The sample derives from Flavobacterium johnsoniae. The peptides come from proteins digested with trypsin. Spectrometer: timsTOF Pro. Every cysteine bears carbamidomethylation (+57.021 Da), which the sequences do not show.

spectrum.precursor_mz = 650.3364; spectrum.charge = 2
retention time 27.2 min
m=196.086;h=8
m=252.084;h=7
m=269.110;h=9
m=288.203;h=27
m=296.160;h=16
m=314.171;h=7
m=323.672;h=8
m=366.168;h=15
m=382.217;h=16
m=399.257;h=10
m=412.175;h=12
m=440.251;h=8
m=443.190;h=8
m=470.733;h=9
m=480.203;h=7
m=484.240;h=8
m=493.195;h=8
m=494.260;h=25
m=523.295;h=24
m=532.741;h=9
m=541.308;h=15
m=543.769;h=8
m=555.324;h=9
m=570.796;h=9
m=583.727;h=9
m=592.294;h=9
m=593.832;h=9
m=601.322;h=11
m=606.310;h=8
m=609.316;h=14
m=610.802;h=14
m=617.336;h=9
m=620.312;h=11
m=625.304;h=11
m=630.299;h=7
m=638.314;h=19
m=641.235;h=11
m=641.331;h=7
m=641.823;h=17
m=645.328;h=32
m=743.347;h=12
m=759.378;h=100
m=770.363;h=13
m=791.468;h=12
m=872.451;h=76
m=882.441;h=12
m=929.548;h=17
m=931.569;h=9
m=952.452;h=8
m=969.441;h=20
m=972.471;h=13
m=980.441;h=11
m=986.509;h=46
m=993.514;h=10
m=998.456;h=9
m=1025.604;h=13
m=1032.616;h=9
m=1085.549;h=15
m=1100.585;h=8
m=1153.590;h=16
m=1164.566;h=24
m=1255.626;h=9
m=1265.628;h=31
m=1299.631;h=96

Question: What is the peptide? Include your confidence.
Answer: EALNLNQNDIR (confidence 0.99)

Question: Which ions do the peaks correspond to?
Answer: 288.203 -> y2+ | 296.160 -> b3-H2O+ | 314.171 -> b3+ | 523.295 -> b5-H2O+ | 541.308 -> b5+ | 638.314 -> b6-NH3+ | 641.331 -> precursor-H2O++ | 641.823 -> precursor-NH3++ | 645.328 -> y5+ | 759.378 -> y6+ | 872.451 -> y7+ | 986.509 -> y8+ | 1153.590 -> y10-NH3+